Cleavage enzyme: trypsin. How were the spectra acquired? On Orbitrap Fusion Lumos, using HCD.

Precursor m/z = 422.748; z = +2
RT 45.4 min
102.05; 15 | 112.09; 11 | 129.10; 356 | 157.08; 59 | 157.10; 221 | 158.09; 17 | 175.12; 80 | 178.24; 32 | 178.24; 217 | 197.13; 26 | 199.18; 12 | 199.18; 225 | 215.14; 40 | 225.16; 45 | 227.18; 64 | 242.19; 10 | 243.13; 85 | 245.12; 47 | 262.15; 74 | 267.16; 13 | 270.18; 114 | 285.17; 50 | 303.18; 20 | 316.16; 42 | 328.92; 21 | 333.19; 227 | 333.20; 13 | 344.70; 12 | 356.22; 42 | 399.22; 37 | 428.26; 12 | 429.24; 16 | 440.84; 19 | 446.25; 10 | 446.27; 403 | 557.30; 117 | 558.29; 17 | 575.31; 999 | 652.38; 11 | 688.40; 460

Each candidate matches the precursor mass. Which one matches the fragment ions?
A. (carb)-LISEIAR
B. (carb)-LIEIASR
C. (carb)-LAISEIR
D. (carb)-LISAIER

B, (carb)-LIEIASR. Counting the matched b and y ions gives 6 for A, 10 for B, 5 for C and 6 for D.

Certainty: very likely, 85%
Ion assignments: 102.05 imm E | 112.09 imm R-NH3 | 129.10 a1 | 157.10 b1 | 158.09 y1-NH3 | 175.12 y1 | 215.14 IE-CO internal | 242.19 a2 | 243.13 IE internal | 245.12 y2-NH3 | 262.15 y2 | 270.18 b2 | 316.16 y3-NH3 | 333.19 y3 | 344.70 y6²⁺ | 356.22 IEI internal | 399.22 b3 | 428.26 y4-H2O | 429.24 y4-NH3 | 446.27 y4 | 557.30 y5-H2O | 558.29 y5-NH3 | 575.31 y5 | 688.40 y6